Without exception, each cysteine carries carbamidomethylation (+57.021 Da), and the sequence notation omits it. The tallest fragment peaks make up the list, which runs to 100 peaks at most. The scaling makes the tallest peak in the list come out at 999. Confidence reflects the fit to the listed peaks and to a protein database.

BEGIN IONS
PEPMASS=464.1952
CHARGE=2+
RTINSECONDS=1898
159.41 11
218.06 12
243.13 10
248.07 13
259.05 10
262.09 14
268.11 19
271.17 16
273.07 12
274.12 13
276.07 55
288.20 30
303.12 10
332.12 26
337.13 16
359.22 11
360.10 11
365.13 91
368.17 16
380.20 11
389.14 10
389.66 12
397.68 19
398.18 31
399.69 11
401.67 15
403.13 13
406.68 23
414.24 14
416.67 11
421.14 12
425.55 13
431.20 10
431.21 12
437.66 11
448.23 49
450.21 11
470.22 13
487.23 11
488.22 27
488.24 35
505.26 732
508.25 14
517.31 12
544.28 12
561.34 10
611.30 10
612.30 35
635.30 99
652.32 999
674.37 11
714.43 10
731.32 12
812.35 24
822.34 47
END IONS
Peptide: DCFGCLR - 99%
Mods: only the fixed ones
Monoisotopic mass: 926.3739 Da
Explained intensity: 73%
Organism: Homo sapiens
Measured neutral mass: 926.376 Da
Order not fixed by the main ion series: L6-R7
Fragment matches: 288.20: y2, 448.23: y3, 505.26: y4, 652.32: y5, 812.35: y6, 276.07: b2, 271.17: y2-NH3, 431.21: y3-NH3, 635.30: y5-NH3, 248.07: a2, 218.06: internal-GC

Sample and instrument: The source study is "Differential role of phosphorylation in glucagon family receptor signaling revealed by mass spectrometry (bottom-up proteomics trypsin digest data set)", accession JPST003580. The sample was taken from Homo sapiens. The study asks which C-terminal tail residues of glucagon-family class B1 GPCRs (GCGR, GIPR, GLP-1R) become phosphorylated after agonist stimulation. In this bottom-up dataset, HEK293-derived cells transiently expressing FLAG-tagged GCGR or GIPR were stimulated for 10 min with 1 µM native peptide agonist or DMSO vehicle. In a further GCGR experiment, cells were treated with a biotinylated agonist or antagonist and the receptor was enriched on streptavidin. Receptors were immunoprecipitated or enriched and digested with trypsin for phosphopeptide quantification. Sample details: strain: FreeStyle 293-F; material: cells; treatment: vehicle (DMSO); time: 10 min. Digested with trypsin.